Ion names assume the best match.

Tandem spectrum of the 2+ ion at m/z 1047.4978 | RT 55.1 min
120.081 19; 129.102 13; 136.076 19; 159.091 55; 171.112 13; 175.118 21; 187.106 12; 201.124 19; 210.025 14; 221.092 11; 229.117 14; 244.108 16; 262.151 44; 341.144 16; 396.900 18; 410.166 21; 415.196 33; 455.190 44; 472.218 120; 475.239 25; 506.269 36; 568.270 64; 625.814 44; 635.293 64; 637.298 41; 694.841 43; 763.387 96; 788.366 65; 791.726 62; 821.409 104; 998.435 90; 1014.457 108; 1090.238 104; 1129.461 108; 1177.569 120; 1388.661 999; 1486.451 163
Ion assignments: 1388.661 y12, 1177.569 y10, 472.218 b4, 821.409 y7, 568.270 PNENL internal, 635.293 b5, 159.091 imm(W), 455.190 PNEN internal, 694.841 y12²⁺, 637.298 y11-H2O²⁺, 506.269 y4, 415.196 b3, 136.076 imm(Y), 201.124 a2, 341.144 PNE internal, 244.108 WG internal, 229.117 b2, 129.102 y1-H2O, 187.106 SV internal, 221.092 GY internal
Proposed peptides:
#1 DLWGYAPNENLSVEDMLK: 0.90
PTMs: none
Formula: C93H140N22O31S
Mass error: +1.7 ppm
Explained intensity: 64%
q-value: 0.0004
Source protein: Methionine synthase (PPAR00522_LOCUS3576, A0A7S0UST1)
Protein positions: 565-582

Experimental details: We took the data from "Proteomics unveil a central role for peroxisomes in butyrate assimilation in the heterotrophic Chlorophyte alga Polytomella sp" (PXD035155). Source species: Polytomella sp. SAG 198.80. Sample details: strain: SAG 198.80; material: cells; medium: HBP medium with butyrate (1 gC/L); time: exponential growth phase. Digestion protease: trypsin. Acquisition was done on Q Exactive HF.